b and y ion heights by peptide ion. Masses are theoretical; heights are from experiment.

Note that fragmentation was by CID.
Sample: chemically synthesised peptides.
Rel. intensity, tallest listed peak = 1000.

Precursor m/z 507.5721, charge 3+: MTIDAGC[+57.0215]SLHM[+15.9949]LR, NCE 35
```text
    644.81 1000 "y11++"
    695.33 570 "y12++"
    588.27 400 "y10++"
    495.24 250 "y8++"
    530.75 150 "y9++"
    233.10 140 "b2+"
    461.21 30 "b4+"
    466.73 30 "y7++"
    836.33 30 "b8+"
    386.71 20 "y6++"
    532.24 20 "b5+"
    572.30 20 "y4+"
```

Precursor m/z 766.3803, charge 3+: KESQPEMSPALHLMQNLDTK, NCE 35
```text
    1025.49 1000 "b18++"
    668.32 420 "b12++"
    962.50 420 "y8+"
    1085.49 390 "b10+"
    912.95 380 "y16++"
    849.41 350 "y7+"
    734.38 340 "y13++"
    724.86 290 "b13++"
    1020.50 250 "y18++"
    1076.01 220 "b19++"
    967.98 200 "b17++"
    1198.58 190 "b11+"
    690.87 140 "y12++"
    248.16 120 "y2+"
    718.37 120 "y6+"
    550.28 110 "y9++"
    1099.56 110 "y9+"
    699.33 100 "b6+"
    854.41 100 "b15++"
    590.31 90 "y5+"
    642.34 90 "y11++"
    917.40 90 "b8+"
    911.43 80 "b16++"
    976.98 80 "y17++"
    790.38 70 "b14++"
    473.24 60 "b4+"
    425.21 50 "y7++"
    543.25 50 "b10++"
    599.79 50 "b11++"
    606.82 50 "y10++"
    830.37 50 "b7+"
    363.19 40 "y3+"
    570.29 40 "b5+"
    799.91 40 "y14++"
    864.43 40 "y15++"
    1380.73 40 "y12+"
    258.14 30 "b2+"
    459.21 30 "b8++"
    507.73 30 "b9++"
    1212.64 30 "y10+"
    285.65 20 "b5++"
    295.66 20 "y5++"
    415.69 20 "b7++"
    476.27 20 "y4+"
    1014.46 20 "b9+"
    1283.68 20 "y11+"
    1335.64 20 "b12+"
    1448.72 20 "b13+"
    1579.76 20 "b14+"
    345.18 10 "b3+"
    359.69 10 "y6++"
```

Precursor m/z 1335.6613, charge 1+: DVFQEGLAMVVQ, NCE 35
```text
    1090.52 1000 "b10+"
    1189.59 740 "b11+"
    991.46 400 "b9+"
    860.41 190 "b8+"
    789.38 50 "b7+"
    974.50 50 "y9+"
    1121.57 20 "y10+"
    717.40 10 "y7+"
    846.44 10 "y8+"
```

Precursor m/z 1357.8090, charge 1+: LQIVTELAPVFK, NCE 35
```text
    490.30 1000 "y4+"
    868.51 420 "b8+"
    561.34 400 "y5+"
    674.42 280 "y6+"
    904.51 250 "y8+"
    797.48 170 "b7+"
    1116.67 150 "y10+"
    803.47 130 "y7+"
    1003.58 130 "y9+"
    684.39 120 "b6+"
    1064.64 100 "b10+"
    1211.70 70 "b11+"
    555.35 60 "b5+"
    965.57 50 "b9+"
    454.30 30 "b4+"
    393.25 20 "y3+"
    1244.72 20 "y11+"
```

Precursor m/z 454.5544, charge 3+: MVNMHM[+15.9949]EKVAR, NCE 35
```text
    566.27 1000 "y9++"
    615.81 400 "y10++"
    231.12 60 "b2+"
    443.73 60 "y7++"
    445.17 50 "b7++"
    509.25 50 "y8++"
    558.75 40 "b9++"
    345.22 30 "y3+"
    473.32 20 "y4+"
    602.36 20 "y5+"
    594.27 10 "b10++"
```

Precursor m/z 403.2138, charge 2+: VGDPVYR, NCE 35
```text
    534.30 1000 "y4+"
    272.12 600 "b3+"
    649.33 390 "y5+"
    706.35 310 "y6+"
    325.17 260 "y5++"
    267.66 170 "y4++"
    157.10 140 "b2+"
    338.18 60 "y2+"
    437.25 50 "y3+"
    468.25 30 "b5+"
    631.31 30 "b6+"
    175.12 20 "y1+"
    369.18 20 "b4+"
```

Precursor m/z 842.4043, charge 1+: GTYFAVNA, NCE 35
```text
    639.31 1000 "b6+"
    753.36 306 "b7+"
    540.25 271 "b5+"
    521.27 94 "y5+"
    684.34 71 "y6+"
    374.20 35 "y4+"
    469.21 24 "b4+"
```

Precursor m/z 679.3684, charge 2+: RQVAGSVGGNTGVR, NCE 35
```text
    1201.63 1000 "y13+"
    1183.62 690 "b13+"
    1073.57 640 "y12+"
    974.50 480 "y11+"
    903.46 330 "y10+"
    926.48 330 "b10+"
    698.39 320 "b7+"
    1084.55 300 "b12+"
    660.34 250 "y7+"
    1027.53 210 "b11+"
    755.42 200 "b8+"
    812.44 200 "b9+"
    599.33 180 "b6+"
    759.41 170 "y8+"
    455.27 160 "b4+"
    384.24 120 "b3+"
    432.26 120 "y4+"
    512.29 120 "b5+"
    846.44 100 "y9+"
    514.27 90 "b11++"
    285.17 80 "b2+"
    592.31 80 "b13++"
    331.21 70 "y3+"
    603.32 70 "y6+"
    542.78 60 "b12++"
    546.30 40 "y5+"
    330.67 30 "y7++"
    274.19 20 "y2+"
    487.75 20 "y11++"
    601.32 20 "y13++"
    349.70 10 "b7++"
    378.21 10 "b8++"
    406.72 10 "b9++"
    537.29 10 "y12++"
```

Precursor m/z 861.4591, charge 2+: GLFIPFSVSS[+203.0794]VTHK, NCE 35
```text
    1291.65 1000 "y10+"
    318.18 390 "b3+"
    646.33 290 "y10++"
    431.27 260 "b4+"
    675.39 180 "b6+"
    702.87 90 "y11++"
    762.42 80 "b7+"
    385.22 50 "y3+"
    774.40 50 "y5+"
    960.50 50 "y7+"
    1047.53 50 "y8+"
    948.52 40 "b9+"
    484.29 30 "y4+"
    528.32 30 "b5+"
    776.41 30 "y12++"
    597.80 20 "y9++"
    1194.60 20 "y9+"
    1404.74 20 "y11+"
    284.17 10 "y2+"
```

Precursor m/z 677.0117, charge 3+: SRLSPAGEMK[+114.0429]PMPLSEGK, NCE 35
```text
    858.44 1000 "y8+"
    586.30 370 "b10++"
    612.35 250 "b6+"
    630.35 240 "y6+"
    798.41 220 "b8+"
    929.45 210 "b9+"
    444.26 170 "b4+"
    700.34 170 "b12++"
    913.45 160 "b16++"
    429.72 130 "y8++"
    550.79 130 "y9++"
    616.31 120 "y10++"
    634.82 70 "b11++"
    709.34 70 "y12++"
    805.41 70 "b14++"
    941.96 70 "b17++"
    399.71 60 "b8++"
    793.39 60 "y14++"
    1171.59 60 "b10+"
    744.86 50 "y13++"
    893.45 50 "y16++"
    244.14 40 "b2+"
    420.21 40 "y4+"
    669.37 40 "b7+"
    761.39 40 "y7+"
    271.16 30 "b5++"
    315.68 30 "y6++"
    357.22 30 "b3+"
    465.23 30 "b9++"
    533.29 30 "y5+"
    541.31 30 "b5+"
    836.91 30 "y15++"
    848.93 30 "b15++"
    1100.58 30 "y9+"
    333.18 20 "y3+"
    204.13 10 "y2+"
    381.20 10 "y7++"
    971.50 10 "y17++"
```